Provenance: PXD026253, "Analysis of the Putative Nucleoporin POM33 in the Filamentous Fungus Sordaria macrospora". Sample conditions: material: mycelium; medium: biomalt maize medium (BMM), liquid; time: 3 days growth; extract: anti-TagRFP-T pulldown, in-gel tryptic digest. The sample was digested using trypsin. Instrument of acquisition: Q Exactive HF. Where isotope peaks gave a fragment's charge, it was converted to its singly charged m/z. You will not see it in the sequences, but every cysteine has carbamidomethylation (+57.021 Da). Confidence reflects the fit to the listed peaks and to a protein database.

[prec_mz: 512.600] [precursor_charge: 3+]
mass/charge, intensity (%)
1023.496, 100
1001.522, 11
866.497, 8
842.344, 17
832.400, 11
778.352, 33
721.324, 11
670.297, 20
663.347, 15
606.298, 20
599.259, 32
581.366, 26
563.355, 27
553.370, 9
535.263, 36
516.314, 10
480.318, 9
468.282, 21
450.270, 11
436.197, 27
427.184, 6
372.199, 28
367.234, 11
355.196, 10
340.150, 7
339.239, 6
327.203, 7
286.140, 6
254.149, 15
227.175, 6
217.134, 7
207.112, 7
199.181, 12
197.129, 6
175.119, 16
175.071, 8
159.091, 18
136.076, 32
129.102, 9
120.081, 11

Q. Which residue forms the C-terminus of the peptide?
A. R, arginine.

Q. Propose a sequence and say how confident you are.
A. TPGVLLLGDAYNM[Oxidation]R
Conf.: secure, 99%

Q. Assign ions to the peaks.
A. 136.076 (Y immonium) | 175.119 (y1+) | 254.149 (PGV internal) | 286.140 (LGD internal) | 327.203 (a4+) | 355.196 (b4+) | 367.234 (PGVL internal) | 372.199 (y3-CH4SO+) | 436.197 (y3+) | 450.270 (b5-H2O+) | 468.282 (b5+) | 480.318 (PGVLL internal) | 535.263 (y4-CH4SO+) | 553.370 (a6+) | 563.355 (b6-H2O+) | 581.366 (b6+) | 599.259 (y4+) | 606.298 (y5-CH4SO+) | 670.297 (y5+) | 721.324 (y6-CH4SO+) | 778.352 (y7-CH4SO+) | 842.344 (y7+) | 866.497 (b9+)

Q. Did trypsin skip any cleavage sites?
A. Zero.

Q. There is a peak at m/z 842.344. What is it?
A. m/z 842.344, ion y7+, the last 7 residues (GDAYNMR), charge 1+.

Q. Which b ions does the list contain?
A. b4, b5, b6 and b9.

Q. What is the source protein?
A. Squalene monooxygenase (SMACR_00934, A0A8S8ZTE7), residues 348 to 361.